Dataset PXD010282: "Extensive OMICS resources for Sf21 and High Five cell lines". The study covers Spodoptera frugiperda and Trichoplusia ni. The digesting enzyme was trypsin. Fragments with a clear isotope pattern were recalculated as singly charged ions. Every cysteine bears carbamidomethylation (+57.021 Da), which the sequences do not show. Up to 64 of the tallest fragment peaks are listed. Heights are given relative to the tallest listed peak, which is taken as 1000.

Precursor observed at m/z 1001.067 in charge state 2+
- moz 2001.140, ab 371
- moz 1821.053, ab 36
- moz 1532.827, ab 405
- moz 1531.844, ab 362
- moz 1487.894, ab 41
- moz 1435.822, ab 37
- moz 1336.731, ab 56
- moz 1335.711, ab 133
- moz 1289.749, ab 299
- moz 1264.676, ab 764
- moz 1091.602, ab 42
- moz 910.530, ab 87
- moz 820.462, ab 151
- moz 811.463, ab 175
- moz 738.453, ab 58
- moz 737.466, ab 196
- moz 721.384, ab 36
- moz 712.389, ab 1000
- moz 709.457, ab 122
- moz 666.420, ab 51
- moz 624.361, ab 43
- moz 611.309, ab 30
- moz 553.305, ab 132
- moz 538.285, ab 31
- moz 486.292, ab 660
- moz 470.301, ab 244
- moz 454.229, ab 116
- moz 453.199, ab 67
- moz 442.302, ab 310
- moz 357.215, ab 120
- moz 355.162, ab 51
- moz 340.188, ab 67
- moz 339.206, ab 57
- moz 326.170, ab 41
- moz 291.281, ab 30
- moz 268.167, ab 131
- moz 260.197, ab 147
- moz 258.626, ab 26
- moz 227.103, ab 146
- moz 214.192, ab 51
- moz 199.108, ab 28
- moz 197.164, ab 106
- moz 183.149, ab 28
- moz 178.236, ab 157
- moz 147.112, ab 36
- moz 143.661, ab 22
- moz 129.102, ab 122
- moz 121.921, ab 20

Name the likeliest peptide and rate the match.
KIDLPVAPAADVVPEPELK
Match confidence: confident, 99%

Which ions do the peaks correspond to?
ion	m/z
y1-H2O	129.102
y1	147.112
int(PE-CO)	199.108
a2	214.192
int(PE)	227.103
y2	260.197
int(PVA)	268.167
int(DLP)	326.170
b3-H2O	339.206
b3-NH3	340.188
int(PAAD)	355.162
b3	357.215
a4	442.302
int(PEPE)	453.199
int(PAADV)	454.229
b4	470.301
y4	486.292
b6	666.420
a7	709.457
y6	712.389
b7	737.466
y7	811.463
y8	910.530
b11	1091.602
y12	1264.676
b13	1289.749
y13	1335.711
y15	1531.844
p	2001.140

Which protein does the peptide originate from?
Neurofilament heavy polypeptide-like (LOC113499990, A0A7E5W7G3, Trichoplusia ni), residues 182 to 200.

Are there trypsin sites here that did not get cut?
Yes, 1; the enzyme did not cut after K1.

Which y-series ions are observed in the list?
y1, y2, y4, y6, y7, y8, y12, y13 and y15.